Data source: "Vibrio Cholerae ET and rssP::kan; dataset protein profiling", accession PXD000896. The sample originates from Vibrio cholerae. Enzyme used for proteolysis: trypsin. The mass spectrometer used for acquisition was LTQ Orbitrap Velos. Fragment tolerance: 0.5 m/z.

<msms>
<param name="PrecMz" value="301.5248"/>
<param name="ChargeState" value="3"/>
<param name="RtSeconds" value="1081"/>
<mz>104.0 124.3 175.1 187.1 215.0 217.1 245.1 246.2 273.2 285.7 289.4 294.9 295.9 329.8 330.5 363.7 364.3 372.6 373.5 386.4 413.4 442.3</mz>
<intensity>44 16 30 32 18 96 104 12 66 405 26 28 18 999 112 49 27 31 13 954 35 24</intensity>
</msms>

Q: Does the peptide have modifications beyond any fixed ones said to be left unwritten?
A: Modifications to report: none.

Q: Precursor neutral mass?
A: The m/z less the proton mass (1.00728), all multiplied by 3, is 901.553 Da.

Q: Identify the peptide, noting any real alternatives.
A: MLILTRR, confident, 99%

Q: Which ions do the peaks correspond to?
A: y1 175.1, y4 2+ 273.2, y5 2+ 329.8, y6 2+ 386.4, b2 245.1, a2 217.1

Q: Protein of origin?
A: Translational regulator CsrA (csrA, Q9KUH3), residues 1 to 7.

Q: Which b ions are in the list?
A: b2.

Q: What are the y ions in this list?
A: y1, y4, y5 and y6.